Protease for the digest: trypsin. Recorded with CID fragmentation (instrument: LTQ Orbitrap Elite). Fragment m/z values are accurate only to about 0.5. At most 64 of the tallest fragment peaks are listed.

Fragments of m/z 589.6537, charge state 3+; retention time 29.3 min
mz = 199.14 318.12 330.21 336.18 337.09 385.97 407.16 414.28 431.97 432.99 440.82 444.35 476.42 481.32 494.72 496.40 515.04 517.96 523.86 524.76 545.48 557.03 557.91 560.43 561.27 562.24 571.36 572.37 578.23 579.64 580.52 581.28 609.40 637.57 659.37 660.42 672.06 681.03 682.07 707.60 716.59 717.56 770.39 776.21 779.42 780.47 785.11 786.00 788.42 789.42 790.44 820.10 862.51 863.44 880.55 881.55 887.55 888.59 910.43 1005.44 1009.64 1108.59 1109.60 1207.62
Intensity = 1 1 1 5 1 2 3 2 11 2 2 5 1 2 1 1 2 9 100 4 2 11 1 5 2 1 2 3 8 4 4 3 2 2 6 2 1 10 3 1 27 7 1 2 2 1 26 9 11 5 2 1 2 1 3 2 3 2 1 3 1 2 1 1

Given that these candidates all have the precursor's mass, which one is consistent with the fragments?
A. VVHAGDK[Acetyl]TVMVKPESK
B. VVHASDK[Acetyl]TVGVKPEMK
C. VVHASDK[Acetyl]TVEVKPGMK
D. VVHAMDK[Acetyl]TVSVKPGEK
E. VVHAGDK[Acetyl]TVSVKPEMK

Selected: C, VVHASDK[Acetyl]TVEVKPGMK.

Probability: 0.99
Peaks accounted for: y14^3 523.86; y13^2 716.59; y14^2 785.11; b8-H2O^2 or y4 431.97; y7 788.42; y15^3 557.03; y12^2 681.03; y14-H2O^3 or y14-NH3^3 517.96; y6 659.37; b3 336.18; y7+i 789.42; y8^2 444.35; y5 560.43; b8 880.55; y8 887.55; b4 407.16; b8-H2O 862.51; y11^2 637.57; y8+i 888.59; y6+i 660.42; y4-H2O 414.28; y5+i 561.27; b8+i 881.55; b8-H2O+i 863.44